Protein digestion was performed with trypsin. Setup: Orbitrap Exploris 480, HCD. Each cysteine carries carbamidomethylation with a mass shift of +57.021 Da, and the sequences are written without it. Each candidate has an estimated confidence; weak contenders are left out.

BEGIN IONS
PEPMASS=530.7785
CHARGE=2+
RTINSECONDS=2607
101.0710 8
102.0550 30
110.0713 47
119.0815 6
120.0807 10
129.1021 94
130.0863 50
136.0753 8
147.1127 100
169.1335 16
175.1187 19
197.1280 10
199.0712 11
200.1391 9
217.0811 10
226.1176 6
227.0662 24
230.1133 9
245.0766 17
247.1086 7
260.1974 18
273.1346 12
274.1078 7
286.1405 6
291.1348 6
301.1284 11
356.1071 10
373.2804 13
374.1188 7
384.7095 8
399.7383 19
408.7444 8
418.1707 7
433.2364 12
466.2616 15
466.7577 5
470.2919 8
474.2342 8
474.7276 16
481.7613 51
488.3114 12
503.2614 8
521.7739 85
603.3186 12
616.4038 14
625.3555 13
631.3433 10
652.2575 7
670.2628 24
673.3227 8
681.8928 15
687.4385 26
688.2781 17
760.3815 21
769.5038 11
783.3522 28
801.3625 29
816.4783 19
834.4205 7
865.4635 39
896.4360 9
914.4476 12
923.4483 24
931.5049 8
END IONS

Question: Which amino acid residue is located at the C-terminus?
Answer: Residue: lysine (K).

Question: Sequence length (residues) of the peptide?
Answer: The peptide has 9 residues.

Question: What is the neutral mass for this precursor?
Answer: The value is 1059.542 Da, the product of (m/z − 1.00728) and 2.

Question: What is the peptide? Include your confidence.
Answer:
#1 EDEAKDIIK | almost certain, 99%

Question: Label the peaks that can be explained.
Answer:
102.0550	a1
129.1021	y1-H2O
130.0863	y1-NH3
147.1127	y1
200.1391	AK internal
217.0811	a2
227.0662	b2-H2O
245.0766	b2
260.1974	y2
356.1071	b3-H2O
373.2804	y3
374.1188	b3
399.7383	y7-H2O++
408.7444	y7++
466.2616	y8++
470.2919	y4-H2O
488.3114	y4
521.7739	precursor-H2O++
616.4038	y5
670.2628	b6-H2O
687.4385	y6
688.2781	b6
783.3522	b7-H2O
801.3625	b7
816.4783	y7
896.4360	b8-H2O
914.4476	b8
931.5049	y8

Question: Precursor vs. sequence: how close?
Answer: That is an error of -2.2 ppm, since the calculated m/z is 530.7797.

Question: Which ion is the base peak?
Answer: At m/z 147.1127 the ion is y1, which denotes the last residue (K), charge 1+.

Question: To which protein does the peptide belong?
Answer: Parvulin-like PPIase (RL4297, Q1MB98, Rhizobium johnstonii), residues 147 to 155 (not unique: other genes encoding it, 17).

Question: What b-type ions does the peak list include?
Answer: b2, b3, b6, b7 and b8.